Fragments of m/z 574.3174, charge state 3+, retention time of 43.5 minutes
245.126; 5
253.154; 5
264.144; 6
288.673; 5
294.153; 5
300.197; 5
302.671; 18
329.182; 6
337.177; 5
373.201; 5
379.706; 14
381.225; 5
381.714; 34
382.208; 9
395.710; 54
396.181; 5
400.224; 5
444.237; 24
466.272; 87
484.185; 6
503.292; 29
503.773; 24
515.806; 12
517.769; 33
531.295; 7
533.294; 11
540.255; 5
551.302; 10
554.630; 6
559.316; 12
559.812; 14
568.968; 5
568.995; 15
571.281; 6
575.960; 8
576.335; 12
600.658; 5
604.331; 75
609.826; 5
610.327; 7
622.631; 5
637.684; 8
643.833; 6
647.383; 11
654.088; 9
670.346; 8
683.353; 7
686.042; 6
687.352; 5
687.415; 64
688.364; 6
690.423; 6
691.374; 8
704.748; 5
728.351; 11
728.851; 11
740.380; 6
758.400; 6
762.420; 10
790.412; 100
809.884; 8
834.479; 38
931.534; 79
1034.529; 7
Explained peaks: 503.292: y4, 687.415: y6, 834.479: y7, 931.534: y8, 466.272: y8^2, 559.316: y9^2, 533.294: b5, 604.331: b6, 302.671: b6^2, 790.412: b7, 395.710: b7^2, 444.237: b8^2, 1034.529: b9, 517.769: b9^2, 609.826: b11^2, 294.153: b6-NH3^2, 576.335: a6, 762.420: a7, 329.182: internal SLQ, 610.327: b11^2 isotope
Match: AARPHAWPFIASLQR (0.90)
Modified residues: none
Chemical formula: C80H121N25O18
Share of listed intensity explained: 65%
Cleavages seen: 6 of 14
Protein match: Elastase, neutrophil expressed (ELANE, G3MWP1)
Residues: 35-49
Residues whose order the peaks leave open: A1-H5, I10-A11, S12-R15

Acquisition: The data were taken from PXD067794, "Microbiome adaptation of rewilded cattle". The specimen is from Bos taurus. Sample conditions: material: feces; setting: rewilded free-ranging herd, forest and coastal foraging; extract: microbial cell protein, in-gel tryptic digest. Digestion enzyme: trypsin. The instrument was timsTOF Pro.